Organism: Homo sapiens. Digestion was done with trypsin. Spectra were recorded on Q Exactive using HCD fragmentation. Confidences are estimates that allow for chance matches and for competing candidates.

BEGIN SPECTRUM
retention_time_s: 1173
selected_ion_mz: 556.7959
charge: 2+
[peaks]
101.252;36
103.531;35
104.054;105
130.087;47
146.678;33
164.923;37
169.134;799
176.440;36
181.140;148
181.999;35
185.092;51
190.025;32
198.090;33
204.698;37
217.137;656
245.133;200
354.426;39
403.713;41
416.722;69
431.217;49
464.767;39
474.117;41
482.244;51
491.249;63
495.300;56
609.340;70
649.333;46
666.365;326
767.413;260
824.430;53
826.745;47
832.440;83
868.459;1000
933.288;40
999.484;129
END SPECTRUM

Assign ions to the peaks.
* 181.140 = y1 +R(+6)
* 495.300 = y4 +NTV
* 609.340 = y5 +N
* 666.365 = y6 +G
* 767.413 = y7 +T
* 868.459 = y8 +T
* 245.133 = b2 +LM
* 649.333 = y6-NH3
* 491.249 = y9-H2O(2+)
* 217.137 = a2
* 104.054 = imm. M

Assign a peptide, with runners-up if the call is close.
LMTTGNNTVR(+6)
Est. probability: 0.99
Other candidates: none in contention

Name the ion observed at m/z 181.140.
m/z: 181.140 | Ion: y1 | Description: the last residue (R), charge 1+

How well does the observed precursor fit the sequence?
A theoretical m/z of 556.7948 puts the error at +1.9 ppm.

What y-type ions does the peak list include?
y1, y4, y5, y6, y7 and y8.

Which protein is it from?
Ubiquitin-conjugating enzyme E2 Z (UBE2Z, Q9H832), residues 167 to 176.